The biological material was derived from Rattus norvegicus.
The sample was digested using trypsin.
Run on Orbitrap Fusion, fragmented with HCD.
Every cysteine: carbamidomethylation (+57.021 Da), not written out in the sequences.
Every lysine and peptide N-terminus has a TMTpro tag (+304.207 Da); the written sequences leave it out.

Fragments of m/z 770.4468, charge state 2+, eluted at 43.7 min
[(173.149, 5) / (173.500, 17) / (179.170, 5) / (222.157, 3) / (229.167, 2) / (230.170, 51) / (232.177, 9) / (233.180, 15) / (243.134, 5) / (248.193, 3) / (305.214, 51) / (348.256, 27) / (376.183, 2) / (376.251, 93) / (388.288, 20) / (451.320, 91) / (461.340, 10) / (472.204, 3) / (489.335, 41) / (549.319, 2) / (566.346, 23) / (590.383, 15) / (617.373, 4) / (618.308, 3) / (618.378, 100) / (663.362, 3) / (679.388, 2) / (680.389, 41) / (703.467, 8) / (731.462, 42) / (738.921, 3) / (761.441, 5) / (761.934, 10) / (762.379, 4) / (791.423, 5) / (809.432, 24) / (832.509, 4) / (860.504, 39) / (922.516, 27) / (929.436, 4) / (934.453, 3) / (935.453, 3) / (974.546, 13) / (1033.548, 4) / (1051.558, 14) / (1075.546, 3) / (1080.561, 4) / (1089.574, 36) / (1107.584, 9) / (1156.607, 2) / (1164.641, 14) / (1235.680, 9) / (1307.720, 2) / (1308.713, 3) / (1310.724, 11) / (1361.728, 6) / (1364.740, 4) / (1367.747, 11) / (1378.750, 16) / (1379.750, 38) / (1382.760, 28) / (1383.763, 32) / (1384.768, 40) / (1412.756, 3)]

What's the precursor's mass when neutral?
Applying (m/z − 1.00728) × 2 yields 1538.879 Da.

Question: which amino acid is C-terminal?
Lysine (K)

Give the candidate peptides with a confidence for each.
ALELENDK, probability 99%

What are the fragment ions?
451.320 y1, 566.346 y2, 680.389 y3, 809.432 y4, 922.516 y5, 1051.558 y6, 1164.641 y7, 376.251 b1, 489.335 b2, 618.378 b3, 731.462 b4, 860.504 b5, 974.546 b6, 1089.574 b7, 549.319 y2-NH3, 663.362 y3-NH3, 791.423 y4-H2O, 1033.548 y6-H2O, 348.256 a1, 461.340 a2, 590.383 a3, 703.467 a4, 832.509 a5, 761.441 precursor-H2O++, 761.934 precursor-NH3++, 243.134 int. LE, 472.204 int. LEND, 305.214 tag ion

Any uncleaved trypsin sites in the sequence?
No site was missed.